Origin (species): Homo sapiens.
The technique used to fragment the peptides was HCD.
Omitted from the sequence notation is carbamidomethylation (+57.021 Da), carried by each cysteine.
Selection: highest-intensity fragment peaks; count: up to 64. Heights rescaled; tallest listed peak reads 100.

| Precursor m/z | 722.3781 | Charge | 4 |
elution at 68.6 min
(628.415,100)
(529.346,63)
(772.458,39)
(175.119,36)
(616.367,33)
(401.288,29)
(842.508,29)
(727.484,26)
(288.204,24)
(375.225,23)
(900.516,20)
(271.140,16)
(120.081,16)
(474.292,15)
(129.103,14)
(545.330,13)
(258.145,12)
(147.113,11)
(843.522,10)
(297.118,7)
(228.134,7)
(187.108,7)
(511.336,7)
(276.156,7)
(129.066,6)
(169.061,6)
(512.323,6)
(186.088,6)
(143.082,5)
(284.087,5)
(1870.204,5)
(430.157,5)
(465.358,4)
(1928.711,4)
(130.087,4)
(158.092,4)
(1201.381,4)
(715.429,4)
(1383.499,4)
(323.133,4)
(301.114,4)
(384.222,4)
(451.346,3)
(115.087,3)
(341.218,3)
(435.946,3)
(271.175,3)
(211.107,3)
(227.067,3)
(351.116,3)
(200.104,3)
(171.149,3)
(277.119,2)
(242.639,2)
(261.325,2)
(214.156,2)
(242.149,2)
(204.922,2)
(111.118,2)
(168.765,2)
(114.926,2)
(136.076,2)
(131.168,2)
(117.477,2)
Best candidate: [+42.0106]-MVLEVCQAVSQRAAQLCGAGVAAVVEK
Match confidence: strong
Theoretical neutral mass: 2885.4562 Da; Neutral mass: 2885.483 Da; Order taken from the database: M1-C17, G18-A19
Marked peaks:
(628.415,100) unknown
(529.346,63) unknown
(772.458,39) y8
(175.119,36) unknown
(616.367,33) y6
(401.288,29) unknown
(842.508,29) unknown
(727.484,26) unknown
(288.204,24) unknown
(375.225,23) y3
(900.516,20) y10
(271.140,16) internal AAQ
(120.081,16) unknown
(474.292,15) y4
(129.103,14) y1-H2O
(545.330,13) y5
(258.145,12) y2-H2O
(147.113,11) y1
(843.522,10) unknown
(297.118,7) unknown
(228.134,7) internal AGV
(187.108,7) unknown
(511.336,7) unknown
(276.156,7) y2
(129.066,6) unknown
(169.061,6) unknown
(512.323,6) unknown
(186.088,6) internal GAG
(143.082,5) unknown
(284.087,5) unknown
(1870.204,5) unknown
(430.157,5) unknown
(465.358,4) unknown
(1928.711,4) unknown
(130.087,4) y1-NH3
(158.092,4) unknown
(1201.381,4) unknown
(715.429,4) y7
(1383.499,4) unknown
(323.133,4) unknown
(301.114,4) unknown
(384.222,4) internal AAQL
(451.346,3) unknown
(115.087,3) unknown
(341.218,3) internal VAAV
(435.946,3) unknown
(271.175,3) unknown
(211.107,3) unknown
(227.067,3) unknown
(351.116,3) unknown
(200.104,3) unknown
(171.149,3) unknown
(277.119,2) unknown
(242.639,2) unknown
(261.325,2) unknown
(214.156,2) unknown
(242.149,2) internal VAA
(204.922,2) unknown
(111.118,2) unknown
(168.765,2) unknown
(114.926,2) unknown
(136.076,2) unknown
(131.168,2) unknown
(117.477,2) unknown